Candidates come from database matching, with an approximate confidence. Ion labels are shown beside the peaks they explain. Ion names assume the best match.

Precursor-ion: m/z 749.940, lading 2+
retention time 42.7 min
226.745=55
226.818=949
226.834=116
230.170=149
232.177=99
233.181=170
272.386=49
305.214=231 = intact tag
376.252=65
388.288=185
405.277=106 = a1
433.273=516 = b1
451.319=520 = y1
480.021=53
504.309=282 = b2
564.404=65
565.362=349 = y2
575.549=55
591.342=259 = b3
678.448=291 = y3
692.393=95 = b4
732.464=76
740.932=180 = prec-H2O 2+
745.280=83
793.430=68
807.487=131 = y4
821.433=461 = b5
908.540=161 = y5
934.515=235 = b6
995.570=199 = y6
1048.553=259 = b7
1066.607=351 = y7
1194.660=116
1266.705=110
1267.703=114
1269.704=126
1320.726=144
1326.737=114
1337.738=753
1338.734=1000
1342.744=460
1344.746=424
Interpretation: [TMTpro]-QASTELNK[TMTpro]
Posterior probability: 0.99
Mods: a TMTpro tag on the N-terminus and a TMTpro tag on K8; Elemental formula: C52[13C]14H113N13[15N]4O21; Cleavages seen: 7 of 7; Measured neutral mass: 1497.865 Da; Residues the ladder does not order: none

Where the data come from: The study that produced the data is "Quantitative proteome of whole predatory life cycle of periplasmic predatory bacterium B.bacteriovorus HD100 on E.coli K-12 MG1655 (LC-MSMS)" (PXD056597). The sample under study is from Bdellovibrio bacteriovorus HD100. Digestion protease: trypsin. Spectra were acquired on Orbitrap Fusion Lumos.